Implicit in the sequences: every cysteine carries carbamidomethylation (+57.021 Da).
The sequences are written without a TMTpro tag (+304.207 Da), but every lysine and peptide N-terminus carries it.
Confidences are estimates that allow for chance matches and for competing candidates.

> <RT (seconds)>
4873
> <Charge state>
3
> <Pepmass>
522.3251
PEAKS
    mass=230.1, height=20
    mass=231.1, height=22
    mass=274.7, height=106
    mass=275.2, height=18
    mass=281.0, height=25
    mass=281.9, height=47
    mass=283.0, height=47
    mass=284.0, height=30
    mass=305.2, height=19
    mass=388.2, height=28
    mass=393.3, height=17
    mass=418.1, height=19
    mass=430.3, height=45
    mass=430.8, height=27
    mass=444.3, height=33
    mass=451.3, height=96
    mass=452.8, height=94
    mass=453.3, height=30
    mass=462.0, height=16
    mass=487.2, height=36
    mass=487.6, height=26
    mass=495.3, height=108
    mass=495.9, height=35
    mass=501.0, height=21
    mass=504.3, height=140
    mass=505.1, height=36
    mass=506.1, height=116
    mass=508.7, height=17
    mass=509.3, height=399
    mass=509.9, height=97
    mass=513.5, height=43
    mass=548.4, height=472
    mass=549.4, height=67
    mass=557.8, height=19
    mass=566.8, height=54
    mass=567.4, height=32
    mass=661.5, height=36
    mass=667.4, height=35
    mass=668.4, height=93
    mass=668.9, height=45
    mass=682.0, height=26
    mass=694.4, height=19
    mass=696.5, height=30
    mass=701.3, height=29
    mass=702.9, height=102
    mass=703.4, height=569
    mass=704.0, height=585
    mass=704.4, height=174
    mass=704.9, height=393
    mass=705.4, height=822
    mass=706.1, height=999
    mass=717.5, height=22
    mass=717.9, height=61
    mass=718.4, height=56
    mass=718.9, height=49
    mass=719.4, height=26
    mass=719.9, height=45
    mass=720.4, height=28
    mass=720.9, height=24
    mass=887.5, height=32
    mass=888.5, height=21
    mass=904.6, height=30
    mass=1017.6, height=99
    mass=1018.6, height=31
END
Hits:
1. RAWWLPK - 99%
Modifications: only the fixed ones
Precursor mass error: -0.0 ppm
Bond coverage: 4 of 6
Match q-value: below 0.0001
Protein: Putative drug exporters of the RND superfamily (KY5_3366c, A0A291QAA9)
Position in protein: 702-708
Precursor neutral mass: 1563.953 Da
Identified fragments: 274.7: y2²⁺, 451.3: y1, 452.8: b4²⁺, 504.3: a2, 509.3: b5²⁺, 548.4: y2, 549.4: y2 13C, 661.5: y3, 718.4: b3, 904.6: b4, 1017.6: b5, 1018.6: b5 13C

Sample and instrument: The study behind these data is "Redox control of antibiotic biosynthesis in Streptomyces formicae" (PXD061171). Taxon: Streptomyces formicae. The sample: material: whole-cell biomass; medium: SFM agar; time: 5 days growth. Cleavage enzyme: trypsin. The fragmentation method was CID, and the measurements were made on Orbitrap Eclipse. Expect fragment mass errors of up to 0.5 m/z.